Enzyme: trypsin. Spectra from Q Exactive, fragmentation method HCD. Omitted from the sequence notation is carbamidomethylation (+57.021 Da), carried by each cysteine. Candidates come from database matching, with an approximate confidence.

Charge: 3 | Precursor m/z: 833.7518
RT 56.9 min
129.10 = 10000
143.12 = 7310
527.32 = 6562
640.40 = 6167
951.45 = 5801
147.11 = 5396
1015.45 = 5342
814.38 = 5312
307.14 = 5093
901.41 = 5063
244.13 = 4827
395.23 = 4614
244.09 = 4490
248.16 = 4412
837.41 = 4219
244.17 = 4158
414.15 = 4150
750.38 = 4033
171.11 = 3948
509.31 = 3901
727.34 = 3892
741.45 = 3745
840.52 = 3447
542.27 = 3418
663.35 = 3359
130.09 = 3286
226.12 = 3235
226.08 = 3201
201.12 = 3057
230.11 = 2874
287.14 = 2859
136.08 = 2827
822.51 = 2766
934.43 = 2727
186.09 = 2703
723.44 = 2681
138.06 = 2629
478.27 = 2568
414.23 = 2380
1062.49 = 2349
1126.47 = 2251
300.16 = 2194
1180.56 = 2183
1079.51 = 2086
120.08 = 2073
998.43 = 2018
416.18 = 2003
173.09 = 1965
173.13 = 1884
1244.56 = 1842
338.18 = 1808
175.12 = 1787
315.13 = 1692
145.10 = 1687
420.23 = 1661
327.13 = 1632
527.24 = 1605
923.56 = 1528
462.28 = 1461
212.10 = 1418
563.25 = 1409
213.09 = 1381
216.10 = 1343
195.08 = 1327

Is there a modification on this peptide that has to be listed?
Yes. To report: oxidation on M20.

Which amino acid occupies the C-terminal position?
Residue: lysine (K).

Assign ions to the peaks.
147.11	y1 +K
248.16	y2 +T
395.23	y3 +F
542.27	y4 +M[Oxidation]
727.34	y6 +GQ
814.38	y7 +S
901.41	y8 +S
1015.45	y9 +N
1244.56	y11 +TQ
171.11	b2 +AV
414.23	b4 +DK
527.32	b5 +L
640.40	b6 +L
741.45	b7 +T
840.52	b8 +V
129.10	y1-H2O
130.09	y1-NH3
478.27	y4-CH4SO
663.35	y6-CH4SO
750.38	y7-CH4SO
837.41	y8-CH4SO
951.45	y9-CH4SO
998.43	y9-NH3
563.25	y10-H2O(2+)
1180.56	y11-CH4SO
509.31	b5-H2O
723.44	b7-H2O
822.51	b8-H2O
923.56	b9-H2O
462.28	b9-H2O(2+)
143.12	a2
145.10	TA-CO internal
173.09	TA internal
173.13	TV-CO internal
186.09	AN internal
201.12	TV internal
212.10	TQ-H2O internal
216.10	NE-CO internal
226.08	NE-H2O internal
230.11	TQ internal
244.09	NE internal
244.13	DK internal
287.14	TAN internal
315.13	ANE internal
416.18	TANE internal
120.08	imm. F

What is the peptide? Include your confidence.
1. AVDKLLTVTANETQNSSGQM[Oxidation]FTK (99%)

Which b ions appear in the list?
b2, b4, b5, b6, b7 and b8.

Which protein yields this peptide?
Cytosol non-specific dipeptidase (TDE_2228, Q73KJ0), residues 289 to 311.